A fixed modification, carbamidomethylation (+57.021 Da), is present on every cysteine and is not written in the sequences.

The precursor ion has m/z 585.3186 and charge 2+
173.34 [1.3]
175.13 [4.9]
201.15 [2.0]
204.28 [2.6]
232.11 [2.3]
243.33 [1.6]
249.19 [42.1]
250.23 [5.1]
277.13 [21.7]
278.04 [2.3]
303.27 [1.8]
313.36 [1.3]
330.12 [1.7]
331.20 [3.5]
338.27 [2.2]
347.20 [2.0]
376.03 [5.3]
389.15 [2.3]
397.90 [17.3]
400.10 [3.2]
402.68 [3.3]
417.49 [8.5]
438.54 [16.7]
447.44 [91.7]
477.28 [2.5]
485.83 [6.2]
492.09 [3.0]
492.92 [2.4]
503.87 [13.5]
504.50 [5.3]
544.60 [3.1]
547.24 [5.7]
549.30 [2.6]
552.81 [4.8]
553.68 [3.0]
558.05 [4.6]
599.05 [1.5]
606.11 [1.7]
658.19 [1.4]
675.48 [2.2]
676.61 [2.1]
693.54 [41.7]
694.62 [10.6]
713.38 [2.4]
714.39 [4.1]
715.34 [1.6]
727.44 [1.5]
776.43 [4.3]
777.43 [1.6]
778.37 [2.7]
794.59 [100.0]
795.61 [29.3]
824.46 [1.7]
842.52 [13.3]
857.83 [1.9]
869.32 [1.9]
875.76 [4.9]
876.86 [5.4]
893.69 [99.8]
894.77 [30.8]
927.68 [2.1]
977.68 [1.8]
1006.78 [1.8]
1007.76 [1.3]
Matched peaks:
794.59  y6
893.69  y7
447.44  y7++
249.19  a2
693.54  y5
894.77  y7 13C
795.61  y6 13C
277.13  b2
397.90  y6++
438.54  y7-H2O++
503.87  y8++
694.62  y5 13C
417.49  y3
175.13  y1
875.76  y7-H2O
776.43  y6-H2O
477.28  b4
675.48  y5-H2O
777.43  y6-H2O 13C
Peptide: YIVTEFNKR
ID confidence: very high, 99%
Not ruled out: none close
Formula: C54H84N14O15; Monoisotopic mass: 1168.6241 Da; Cleavages seen: 6 of 8; Organism: Bacillus subtilis; Measured neutral mass: 1168.623 Da; Stretches of unproven order: E5-F6, N7-K8

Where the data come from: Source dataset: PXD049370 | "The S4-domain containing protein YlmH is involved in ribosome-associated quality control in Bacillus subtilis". The sample analysed here came from Bacillus subtilis subsp. subtilis str. 168. FLAG-tagged protein pulled down with anti-FLAG M2 beads from LB-grown cells, SDS-PAGE, in-gel trypsin digestion, C18 cleanup; Easy-nLC 1200, 50 cm C18 column, 60 min gradient, Q Exactive Plus, HCD, label-free. The sample: strain: 168; material: cells; medium: LB; extract: anti-FLAG affinity pull-down, in-gel tryptic digest. Proteins were subjected to digestion with trypsin. Acquisition was done on Q Exactive Plus. Low-resolution MS/MS; allow 0.5 m/z on fragment masses.